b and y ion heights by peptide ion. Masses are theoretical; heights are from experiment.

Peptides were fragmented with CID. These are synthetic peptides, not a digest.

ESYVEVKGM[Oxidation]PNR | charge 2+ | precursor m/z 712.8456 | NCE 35
359.687 = 1 [y6 2+], 380.145 = 7 [b3], 386.215 = 19 [y3], 409.221 = 3 [y7 2+], 473.742 = 3 [y8 2+], 479.214 = 7 [b4], 523.277 = 16 [y9 2+], 533.250 = 10 [y4],
590.271 = 100 [y5], 604.808 = 21 [y10 2+], 608.256 = 14 [b5], 648.324 = 17 [y11 2+], 718.366 = 7 [y6], 817.435 = 33 [y7], 835.420 = 3 [b7], 892.441 = 4 [b8],
946.477 = 33 [y8], 1039.476 = 11 [b9], 1045.546 = 9 [y9], 1250.572 = 3 [b11]

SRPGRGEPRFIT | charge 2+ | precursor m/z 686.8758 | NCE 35
244.140 = 6 [b2], 370.694 = 1 [b7 2+], 398.215 = 5 [b4], 497.270 = 14 [b9 2+], 536.319 = 2 [y4], 554.316 = 15 [b5], 565.309 = 11 [y10 2+], 570.805 = 9 [b10 2+],
611.337 = 20 [b6], 627.347 = 51 [b11 2+], 633.372 = 100 [y5], 643.360 = 5 [y11 2+], 740.380 = 49 [b7], 762.414 = 3 [y6], 819.436 = 13 [y7], 975.537 = 1 [y8],
1129.611 = 16 [y10]

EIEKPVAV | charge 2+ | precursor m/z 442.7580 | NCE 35
189.123 = 51 [y2], 243.134 = 10 [b2], 321.695 = 10 [y6 2+], 372.177 = 2 [b3], 384.219 = 10 [b7 2+], 385.245 = 100 [y4], 513.340 = 68 [y5], 642.382 = 39 [y6],
696.393 = 7 [b6], 767.430 = 17 [b7]

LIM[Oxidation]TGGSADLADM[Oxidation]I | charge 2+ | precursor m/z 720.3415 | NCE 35
227.175 = 3 [b2], 374.211 = 13 [b3], 465.201 = 13 [y4], 475.258 = 4 [b4], 532.280 = 10 [b5], 578.285 = 15 [y5], 589.301 = 10 [b6], 676.333 = 100 [b7],
693.312 = 37 [y6], 747.371 = 18 [b8], 764.349 = 10 [y7], 851.382 = 8 [y8], 862.398 = 21 [b9], 908.403 = 7 [y9], 965.424 = 11 [y10], 975.482 = 27 [b10],
1066.472 = 11 [y11], 1213.508 = 6 [y12]